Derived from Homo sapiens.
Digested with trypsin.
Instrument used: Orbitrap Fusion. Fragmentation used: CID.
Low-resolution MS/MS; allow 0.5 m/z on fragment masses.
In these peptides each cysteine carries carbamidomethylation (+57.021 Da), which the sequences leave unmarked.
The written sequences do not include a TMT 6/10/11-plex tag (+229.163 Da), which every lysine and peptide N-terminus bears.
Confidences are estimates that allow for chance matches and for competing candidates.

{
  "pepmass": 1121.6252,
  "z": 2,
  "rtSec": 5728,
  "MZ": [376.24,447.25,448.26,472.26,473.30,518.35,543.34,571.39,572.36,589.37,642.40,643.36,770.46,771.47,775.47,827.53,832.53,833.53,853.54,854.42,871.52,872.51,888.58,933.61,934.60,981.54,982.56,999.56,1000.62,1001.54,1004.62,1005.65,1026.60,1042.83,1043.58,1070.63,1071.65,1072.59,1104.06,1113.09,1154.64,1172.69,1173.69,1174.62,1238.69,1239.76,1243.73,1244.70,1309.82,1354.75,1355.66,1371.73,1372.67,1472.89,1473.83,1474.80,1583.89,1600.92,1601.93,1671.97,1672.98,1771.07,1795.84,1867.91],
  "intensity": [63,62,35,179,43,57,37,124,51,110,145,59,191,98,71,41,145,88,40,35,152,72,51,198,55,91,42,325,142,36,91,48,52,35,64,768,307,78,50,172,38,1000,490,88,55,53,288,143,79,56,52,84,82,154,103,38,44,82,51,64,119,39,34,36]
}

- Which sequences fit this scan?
  LEVAQTQAPAATGGEAAAK, probability 0.99

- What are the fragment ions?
  y1	376.24
y2	447.25
y3	518.35
y4	589.37
y6	775.47
y7	832.53
y8	933.61
y9	1004.62
y11	1172.69
y12	1243.73
y13	1371.73
y14	1472.89
y15	1600.92
y16	1671.97
y17	1771.07
b2	472.26
b3	571.39
b4	642.40
b5	770.46
b6	871.52
b7	999.56
b8	1070.63
b10	1238.69
b11	1309.82
b17	1795.84
y11-H2O	1154.64
y13-NH3	1354.75
y15-NH3	1583.89
b6-H2O	853.54
b7-H2O	981.54
a3	543.34
b2+i	473.30
b4+i	643.36
b5+i	771.47
y7+i	833.53
b6+i	872.51
y8+i	934.60
b7+i	1000.62
y9+i	1005.65
b8+i	1071.65
y11+i	1173.69
b10+i	1239.76
y12+i	1244.70
y13-NH3+i	1355.66
y13+i	1372.67
y14+i	1473.83
y15+i	1601.93

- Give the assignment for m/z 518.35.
  The ion observed at m/z 518.35 is y3. It represents the last 3 residues (AAK), charge 1+.

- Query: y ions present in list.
  y1, y2, y3, y4, y6, y7, y8, y9, y11, y12, y13, y14, y15, y16 and y17.

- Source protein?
  Protein AHNAK2 (AHNAK2, Q8IVF2), residues 5213 to 5231.

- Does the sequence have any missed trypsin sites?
  No missed sites.